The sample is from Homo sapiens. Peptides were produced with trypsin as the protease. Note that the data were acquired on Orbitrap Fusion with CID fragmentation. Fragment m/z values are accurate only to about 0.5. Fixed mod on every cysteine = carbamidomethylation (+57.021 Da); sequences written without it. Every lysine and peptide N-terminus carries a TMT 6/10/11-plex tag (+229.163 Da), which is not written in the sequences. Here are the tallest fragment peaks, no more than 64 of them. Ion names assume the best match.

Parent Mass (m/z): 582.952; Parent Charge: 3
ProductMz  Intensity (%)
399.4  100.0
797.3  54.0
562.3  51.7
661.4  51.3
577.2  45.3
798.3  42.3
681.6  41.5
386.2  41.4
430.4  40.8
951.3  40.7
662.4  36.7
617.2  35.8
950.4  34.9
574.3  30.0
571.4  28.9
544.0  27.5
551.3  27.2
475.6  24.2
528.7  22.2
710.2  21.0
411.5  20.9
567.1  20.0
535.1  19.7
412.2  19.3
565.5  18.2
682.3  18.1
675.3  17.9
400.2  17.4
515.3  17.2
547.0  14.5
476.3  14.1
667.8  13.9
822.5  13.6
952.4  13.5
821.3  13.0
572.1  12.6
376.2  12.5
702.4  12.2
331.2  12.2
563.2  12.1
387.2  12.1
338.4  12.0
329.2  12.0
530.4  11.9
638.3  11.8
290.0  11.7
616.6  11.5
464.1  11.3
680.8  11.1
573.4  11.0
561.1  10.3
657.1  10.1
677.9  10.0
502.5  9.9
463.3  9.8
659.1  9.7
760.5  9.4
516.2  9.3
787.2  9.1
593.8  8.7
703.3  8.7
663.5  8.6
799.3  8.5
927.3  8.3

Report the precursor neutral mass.
Mass (neutral) 1745.834 Da, computed as (m/z − 1.00728) × 3.

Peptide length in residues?
15 residues.

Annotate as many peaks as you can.
y3 +PGR (329.2), y4 +G (386.2), y5 +E (515.3), y8 +PNA (797.3), y8 2+ (399.4), y10 2+ +CE (544.0), b4 (562.3), b5 +V (661.4), b6 +C (821.3), b7 +E (950.4), b10 2+ +PNA (617.2), b11 2+ +E (681.6), a3 (463.3), parent-H2O 3+ (577.2), y4 iso1 (387.2), b4 iso1 (563.2)

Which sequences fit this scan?
GFGAVCEPNAEGPGR, high

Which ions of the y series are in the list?
y3, y4, y5, y8 and y10.

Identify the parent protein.
Agrin (AGRN, O00468), residues 178 to 192.